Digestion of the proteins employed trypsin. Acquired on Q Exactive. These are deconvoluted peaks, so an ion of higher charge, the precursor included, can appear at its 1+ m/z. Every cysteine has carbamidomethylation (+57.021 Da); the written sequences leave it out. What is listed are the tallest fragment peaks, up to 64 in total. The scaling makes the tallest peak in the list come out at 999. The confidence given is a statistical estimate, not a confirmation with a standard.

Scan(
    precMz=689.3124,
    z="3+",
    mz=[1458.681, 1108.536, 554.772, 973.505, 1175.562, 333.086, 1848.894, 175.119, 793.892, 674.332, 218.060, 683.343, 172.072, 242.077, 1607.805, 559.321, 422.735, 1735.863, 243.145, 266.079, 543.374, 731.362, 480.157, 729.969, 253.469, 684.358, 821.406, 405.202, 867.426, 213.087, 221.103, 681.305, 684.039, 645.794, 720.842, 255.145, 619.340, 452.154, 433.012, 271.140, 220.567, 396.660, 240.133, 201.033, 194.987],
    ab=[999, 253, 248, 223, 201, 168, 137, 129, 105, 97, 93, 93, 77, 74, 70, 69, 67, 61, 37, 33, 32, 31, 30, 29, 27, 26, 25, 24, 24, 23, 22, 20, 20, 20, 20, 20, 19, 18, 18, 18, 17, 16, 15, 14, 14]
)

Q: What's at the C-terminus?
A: Arginine, symbol R.

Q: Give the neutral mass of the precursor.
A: 2064.915 Da [(m/z − 1.00728) × 3].

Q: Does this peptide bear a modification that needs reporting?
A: No.

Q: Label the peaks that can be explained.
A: {"y1": 175.119, "b2": 218.060, "b3": 333.086, "y7++": 422.735, "b4": 480.157, "y4": 543.374, "y11++": 645.794, "y13-H2O++": 720.842, "y14++": 793.892, "y15++": 867.426, "y8": 973.505, "y10": 1175.562, "y13": 1458.681, "y16": 1848.894}

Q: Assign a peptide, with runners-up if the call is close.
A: GCDFKPADSDEGEDLVRR - confident

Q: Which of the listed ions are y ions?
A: y1, y4, y7, y8, y10, y11, y13, y14, y15 and y16.

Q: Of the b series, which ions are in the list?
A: b2, b3 and b4.

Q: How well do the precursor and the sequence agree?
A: Compared with the calculated m/z (689.3130), the error amounts to -0.8 ppm.

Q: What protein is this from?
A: RNA helicase (NEMVEDRAFT_v1g191975, A7SP82), residues 505 to 522.